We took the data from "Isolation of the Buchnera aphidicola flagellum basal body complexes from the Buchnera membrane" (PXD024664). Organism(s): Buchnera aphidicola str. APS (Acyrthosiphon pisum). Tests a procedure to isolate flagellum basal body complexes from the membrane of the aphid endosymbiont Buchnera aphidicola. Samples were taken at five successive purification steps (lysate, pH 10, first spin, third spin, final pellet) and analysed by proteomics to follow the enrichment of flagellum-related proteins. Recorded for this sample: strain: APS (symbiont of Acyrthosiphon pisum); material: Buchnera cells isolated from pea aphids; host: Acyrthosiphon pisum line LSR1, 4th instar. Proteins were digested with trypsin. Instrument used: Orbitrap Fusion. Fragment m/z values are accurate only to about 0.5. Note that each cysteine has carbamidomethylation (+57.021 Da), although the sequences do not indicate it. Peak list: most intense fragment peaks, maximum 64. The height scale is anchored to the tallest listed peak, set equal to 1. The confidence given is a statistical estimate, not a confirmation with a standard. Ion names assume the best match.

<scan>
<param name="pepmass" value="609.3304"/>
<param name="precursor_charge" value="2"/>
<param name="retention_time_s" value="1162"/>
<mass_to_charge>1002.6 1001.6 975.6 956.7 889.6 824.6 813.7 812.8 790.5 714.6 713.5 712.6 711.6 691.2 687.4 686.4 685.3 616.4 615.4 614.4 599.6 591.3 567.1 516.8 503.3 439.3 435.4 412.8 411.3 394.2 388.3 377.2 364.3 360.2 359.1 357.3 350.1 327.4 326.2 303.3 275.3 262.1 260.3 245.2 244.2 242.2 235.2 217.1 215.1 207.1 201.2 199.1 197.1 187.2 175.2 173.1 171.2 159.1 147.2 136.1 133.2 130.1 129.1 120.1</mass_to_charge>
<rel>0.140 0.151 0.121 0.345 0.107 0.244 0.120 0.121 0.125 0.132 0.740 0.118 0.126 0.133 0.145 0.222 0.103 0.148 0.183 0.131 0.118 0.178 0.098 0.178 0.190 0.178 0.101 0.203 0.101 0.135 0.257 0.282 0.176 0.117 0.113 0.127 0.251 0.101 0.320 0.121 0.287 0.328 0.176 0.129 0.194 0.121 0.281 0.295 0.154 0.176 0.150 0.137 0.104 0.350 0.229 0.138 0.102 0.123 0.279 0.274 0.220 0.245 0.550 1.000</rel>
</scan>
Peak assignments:
129.1  y1-H2O
147.2  y1
244.2  b2-H2O
262.1  b2
275.3  y2
357.3  y6++
359.1  b3-H2O
360.2  b3-NH3
377.2  b3
388.3  y3
503.3  y4
713.5  y6
714.6  y6 13C
956.7  y8
Putative peptide: FNDQPIDIKK (high)
Formula: C55H88N14O17
Monoisotopic mass: 1216.6452 Da
Matched intensity: 30%
Cleavages seen: 7 of 9
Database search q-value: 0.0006
Precursor neutral mass: 1216.646 Da
Residues whose order the peaks leave open: F1-N2, P5-I6